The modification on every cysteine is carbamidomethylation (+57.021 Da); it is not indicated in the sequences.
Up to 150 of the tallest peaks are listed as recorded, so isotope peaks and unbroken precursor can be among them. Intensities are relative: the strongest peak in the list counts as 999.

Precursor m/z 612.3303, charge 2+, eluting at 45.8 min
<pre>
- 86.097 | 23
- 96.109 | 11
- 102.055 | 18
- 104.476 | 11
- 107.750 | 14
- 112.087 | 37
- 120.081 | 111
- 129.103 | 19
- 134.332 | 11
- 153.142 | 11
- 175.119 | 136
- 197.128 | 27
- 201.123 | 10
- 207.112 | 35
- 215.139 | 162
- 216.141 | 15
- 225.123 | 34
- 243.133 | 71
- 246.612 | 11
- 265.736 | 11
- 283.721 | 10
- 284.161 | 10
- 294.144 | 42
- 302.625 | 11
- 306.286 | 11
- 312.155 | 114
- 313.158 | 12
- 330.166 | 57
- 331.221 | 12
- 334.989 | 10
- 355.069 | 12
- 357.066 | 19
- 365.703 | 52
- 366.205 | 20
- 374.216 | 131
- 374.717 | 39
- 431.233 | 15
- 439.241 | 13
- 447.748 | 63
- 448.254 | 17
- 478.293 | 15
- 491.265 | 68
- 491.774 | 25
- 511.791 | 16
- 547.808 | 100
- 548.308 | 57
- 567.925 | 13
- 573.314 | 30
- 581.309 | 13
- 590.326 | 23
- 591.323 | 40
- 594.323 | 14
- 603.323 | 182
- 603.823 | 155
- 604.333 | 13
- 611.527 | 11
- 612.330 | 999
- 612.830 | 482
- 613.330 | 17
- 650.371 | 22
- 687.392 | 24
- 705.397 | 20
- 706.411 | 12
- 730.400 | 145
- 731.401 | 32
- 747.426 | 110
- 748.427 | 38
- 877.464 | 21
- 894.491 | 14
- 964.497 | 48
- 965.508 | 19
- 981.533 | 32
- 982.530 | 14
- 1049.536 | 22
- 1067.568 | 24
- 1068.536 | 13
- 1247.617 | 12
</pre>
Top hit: ELSFPTAFRR
Probability: 0.99
Modifications: none
Mass error: +0.2 ppm
Intensity explained: 87%
Bonds covered: 8 of 9
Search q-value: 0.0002
Taxon: Aspergillus brasiliensis
Precursor neutral mass: 1222.646 Da
Residues the ladder does not order: T6-A7
Explained peaks:
- prec++, 612.330
- prec++ isotope, 612.830
- prec-H2O++, 603.323
- a2+, 215.139
- prec-H2O++ isotope, 603.823
- y6-NH3+, 730.400
- y1+, 175.119
- y6++, 374.216
- b3-H2O+, 312.155
- imm F, 120.081
- y6+, 747.426
- y9++, 547.808
- b2+, 243.133
- y8++, 491.265
- y7++, 447.748
- b3+, 330.166
- y9++ isotope, 548.308
- y6-NH3++, 365.703
- y8-NH3+, 964.497
- y6++ isotope, 374.717
- y6+ isotope, 748.427
- imm R-NH3, 112.087
- b2-H2O+, 225.123
- y6-NH3+ isotope, 731.401
- y8+, 981.533
- internal-PTAFR, 573.314
- imm L/I, 86.097
- b9+, 1049.536
- y5+, 650.371
- y7-NH3+, 877.464
- y6-NH3++ isotope, 366.205
- y8-NH3+ isotope, 965.508
- a1+, 102.055
- prec++ 2nd isotope, 613.330
- y7++ isotope, 448.254
- a2+ isotope, 216.141
- y3+, 478.293
- y7+, 894.491
- y8+ isotope, 982.530
- y7-NH3++, 439.241
- b3-H2O+ isotope, 313.158
- y2+, 331.221
- internal-LS, 201.123

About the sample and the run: Taxonomy: Aspergillus brasiliensis CBS 101740. Sample details: strain: CBS 101740; material: conidia; treatment: untreated control; dose: 0 J/cm2. The peptides come from proteins digested with trypsin. Acquisition instrument: Q Exactive HF.